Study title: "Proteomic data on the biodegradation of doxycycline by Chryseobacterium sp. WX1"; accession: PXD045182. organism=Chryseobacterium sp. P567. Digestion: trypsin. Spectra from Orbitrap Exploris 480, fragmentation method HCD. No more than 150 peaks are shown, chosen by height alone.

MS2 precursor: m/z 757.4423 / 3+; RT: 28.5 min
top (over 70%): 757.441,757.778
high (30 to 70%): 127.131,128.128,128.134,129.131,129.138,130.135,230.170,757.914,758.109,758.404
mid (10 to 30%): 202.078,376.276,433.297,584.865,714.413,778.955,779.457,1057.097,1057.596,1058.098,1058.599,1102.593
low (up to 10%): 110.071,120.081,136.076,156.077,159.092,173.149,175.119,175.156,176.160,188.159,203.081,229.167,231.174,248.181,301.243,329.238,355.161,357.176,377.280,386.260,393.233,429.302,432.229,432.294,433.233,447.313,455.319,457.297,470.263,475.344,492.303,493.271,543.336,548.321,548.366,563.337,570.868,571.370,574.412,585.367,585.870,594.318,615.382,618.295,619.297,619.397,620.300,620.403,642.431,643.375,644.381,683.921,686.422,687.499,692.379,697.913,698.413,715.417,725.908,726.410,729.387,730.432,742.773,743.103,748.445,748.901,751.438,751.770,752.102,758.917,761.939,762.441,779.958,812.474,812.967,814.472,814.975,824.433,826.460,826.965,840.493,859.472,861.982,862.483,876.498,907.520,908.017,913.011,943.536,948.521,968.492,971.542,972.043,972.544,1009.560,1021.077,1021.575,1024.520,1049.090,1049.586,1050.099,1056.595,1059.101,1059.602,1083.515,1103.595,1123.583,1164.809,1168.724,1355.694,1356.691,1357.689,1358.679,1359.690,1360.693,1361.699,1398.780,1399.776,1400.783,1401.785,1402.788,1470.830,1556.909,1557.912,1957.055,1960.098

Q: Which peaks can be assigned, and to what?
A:
376.276 y1 +K(+229.16)
447.313 y2 +A
619.397 y4 +AT
748.445 y5 +E
876.498 y6 +Q
1102.593 y8 +PE
730.432 y9++ +K(+229.16)
1556.909 y10 +P
778.955 y10++
814.472 y11++ +A
907.520 y12++ +W
971.542 y14++ +GA
329.238 b1 +(+229.16)-V
386.260 b2 +G
457.297 b3 +A
643.375 b4 +W
714.413 b5 +A
1168.724 b7 +PK(+229.16)
584.865 b7++
697.913 b9++ +PE
761.939 b10++ +Q
826.460 b11++ +E
861.982 b12++ +A
859.472 y6-NH3
301.243 a1
429.302 a3
615.382 a4
686.422 a5
751.438 parent-H2O+++
751.770 parent-NH3+++
757.441 parent+++
355.161 int PEQ
455.319 int PK(+229.16)
159.092 Imm-W
230.170 cleaved tag
127.131 tag reporter
128.128 tag reporter
128.134 tag reporter
129.131 tag reporter
129.138 tag reporter
130.135 tag reporter
231.174 cleaved tag M+1
377.280 y1 M+1
585.367 b7++ M+1
585.870 b7++ M+2
620.403 y4 M+1
644.381 b4 M+1
698.413 b9++ M+1
715.417 b5 M+1
752.102 parent-NH3+++ M+1
757.778 parent+++ M+1
758.109 parent+++ M+2
762.441 b10++ M+1
779.457 y10++ M+1
779.958 y10++ M+2
814.975 y11++ M+1
826.965 b11++ M+1
862.483 b12++ M+1
908.017 y12++ M+1
972.043 y14++ M+1
972.544 y14++ M+2
1103.595 y8 M+1
1557.912 y10 M+1

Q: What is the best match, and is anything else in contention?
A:
#1 (+229.16)-VGAWAPK(+229.16)PEQEATAK(+229.16)	secure

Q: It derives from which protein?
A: Aminotransferase class I/II-fold pyridoxal phosphate-dependent enzyme (EG352_04045, A0AAD0YQI3, Chryseobacterium indologenes), residues 275 to 289 (shared; other genes: 5).